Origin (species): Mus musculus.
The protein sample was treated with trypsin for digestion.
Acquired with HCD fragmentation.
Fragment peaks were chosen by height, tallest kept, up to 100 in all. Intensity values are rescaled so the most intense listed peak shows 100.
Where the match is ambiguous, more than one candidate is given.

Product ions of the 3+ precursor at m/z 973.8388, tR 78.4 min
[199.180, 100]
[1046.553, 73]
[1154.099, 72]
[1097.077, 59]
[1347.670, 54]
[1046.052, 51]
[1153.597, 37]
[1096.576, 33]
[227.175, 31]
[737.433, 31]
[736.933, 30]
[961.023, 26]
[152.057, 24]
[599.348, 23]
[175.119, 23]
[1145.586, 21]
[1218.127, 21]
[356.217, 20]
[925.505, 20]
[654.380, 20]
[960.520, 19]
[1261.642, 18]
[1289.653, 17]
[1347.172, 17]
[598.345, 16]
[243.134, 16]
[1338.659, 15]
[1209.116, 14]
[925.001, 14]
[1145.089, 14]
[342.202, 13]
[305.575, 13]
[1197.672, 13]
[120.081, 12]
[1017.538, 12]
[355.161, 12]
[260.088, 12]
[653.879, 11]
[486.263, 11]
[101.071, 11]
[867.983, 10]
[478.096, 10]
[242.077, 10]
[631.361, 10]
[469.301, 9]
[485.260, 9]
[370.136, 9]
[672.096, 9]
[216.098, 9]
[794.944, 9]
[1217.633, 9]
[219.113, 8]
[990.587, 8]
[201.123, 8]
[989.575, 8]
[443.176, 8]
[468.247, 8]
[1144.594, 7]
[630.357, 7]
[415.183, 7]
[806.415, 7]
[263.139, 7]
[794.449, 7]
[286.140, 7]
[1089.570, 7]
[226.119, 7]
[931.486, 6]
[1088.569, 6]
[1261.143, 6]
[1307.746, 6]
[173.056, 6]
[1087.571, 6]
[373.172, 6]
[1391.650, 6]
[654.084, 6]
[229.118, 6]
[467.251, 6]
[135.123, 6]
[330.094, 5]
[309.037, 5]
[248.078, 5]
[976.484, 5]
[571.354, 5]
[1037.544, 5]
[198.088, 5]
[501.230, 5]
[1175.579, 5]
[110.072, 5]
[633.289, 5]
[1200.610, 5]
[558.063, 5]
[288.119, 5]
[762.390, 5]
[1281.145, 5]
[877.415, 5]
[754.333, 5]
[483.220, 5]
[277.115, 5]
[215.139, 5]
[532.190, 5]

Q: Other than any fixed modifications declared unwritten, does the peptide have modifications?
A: No, none.

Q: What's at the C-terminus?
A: R (arginine).

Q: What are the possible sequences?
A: LIDGSQNTGNANFDVIRDFLVNVLER, high, 99%

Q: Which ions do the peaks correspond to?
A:
101.07	imm(Q)
120.08	imm(F)
173.06	internal DG
175.12	y1
198.09	internal SQ-H2O
199.18	a2
201.12	internal ID-CO
215.14	internal LE-CO
216.10	internal SQ
227.18	b2
229.12	internal ID
242.08	internal DGS-H2O
243.13	internal LE
260.09	internal DGS
286.14	internal IDG
342.20	b3
373.17	internal IDGS
468.25	b5-H2O
630.36	y5
736.93	y12²⁺
737.43	y12²⁺ iso1
794.45	y13²⁺
794.94	y13²⁺ iso1
867.98	y14²⁺
925.00	y15²⁺
925.51	y15²⁺ iso1
960.52	y16²⁺
961.02	y16²⁺ iso1
989.58	y8
990.59	y8 iso1
1017.54	y17²⁺
1037.54	y18-NH3²⁺
1046.05	y18²⁺
1046.55	y18²⁺ iso1
1087.57	y9-NH3
1088.57	y9-NH3 iso1
1089.57	y9-NH3 iso2
1096.58	y19²⁺
1097.08	y19²⁺ iso1
1144.59	y20-H2O²⁺
1145.09	y20-NH3²⁺
1145.59	b21²⁺
1153.60	y20²⁺
1154.10	y20²⁺ iso1
1209.12	y21-NH3²⁺
1217.63	y21²⁺
1218.13	y21²⁺ iso1
1261.14	y22²⁺
1261.64	y22²⁺ iso1
1281.15	y23-NH3²⁺
1289.65	y23²⁺
1338.66	y24-NH3²⁺
1347.17	y24²⁺